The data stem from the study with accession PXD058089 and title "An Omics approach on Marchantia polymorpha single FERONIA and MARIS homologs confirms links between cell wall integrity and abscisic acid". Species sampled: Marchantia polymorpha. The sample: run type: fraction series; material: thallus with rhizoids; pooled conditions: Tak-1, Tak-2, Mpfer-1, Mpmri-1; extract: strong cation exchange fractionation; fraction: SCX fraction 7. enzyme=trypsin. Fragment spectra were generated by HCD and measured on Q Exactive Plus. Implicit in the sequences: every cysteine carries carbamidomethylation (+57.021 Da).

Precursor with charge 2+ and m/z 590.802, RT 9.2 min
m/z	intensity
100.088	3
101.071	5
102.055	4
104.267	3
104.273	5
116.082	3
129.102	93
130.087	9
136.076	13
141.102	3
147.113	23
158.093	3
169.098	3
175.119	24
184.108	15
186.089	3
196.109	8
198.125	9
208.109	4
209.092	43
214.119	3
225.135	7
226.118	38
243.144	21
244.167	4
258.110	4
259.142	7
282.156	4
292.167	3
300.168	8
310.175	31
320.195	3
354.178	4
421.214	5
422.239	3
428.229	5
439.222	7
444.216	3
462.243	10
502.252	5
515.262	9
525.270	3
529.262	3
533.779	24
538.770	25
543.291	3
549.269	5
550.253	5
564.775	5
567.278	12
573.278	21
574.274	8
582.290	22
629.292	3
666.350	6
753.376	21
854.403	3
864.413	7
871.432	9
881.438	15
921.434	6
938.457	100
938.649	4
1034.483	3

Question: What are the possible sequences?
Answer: NKGQSVQEYK
Probability: 0.99

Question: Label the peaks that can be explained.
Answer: 101.071 = Imm-Q; 102.055 = Imm-E; 129.102 = y1-H2O; 130.087 = y1-NH3; 136.076 = Imm-Y; 147.113 = y1; 158.093 = internal GQ-CO; 186.089 = internal GQ; 225.135 = b2-H2O; 226.118 = b2-NH3; 243.144 = b2; 258.110 = internal QE; 282.156 = b3-H2O; 292.167 = y2-H2O; 300.168 = b3; 310.175 = y2; 421.214 = y3-H2O; 428.229 = b4; 439.222 = y3; 515.262 = b5; 525.270 = y9-NH3²⁺; 533.779 = y9²⁺; 549.269 = y4-H2O; 550.253 = y4-NH3; 567.278 = y4; 582.290 = prec-NH3²⁺; 666.350 = y5; 753.376 = y6; 854.403 = b8-NH3; 864.413 = y7-NH3; 871.432 = b8; 881.438 = y7; 921.434 = y8-NH3; 938.457 = y8; 1034.483 = b9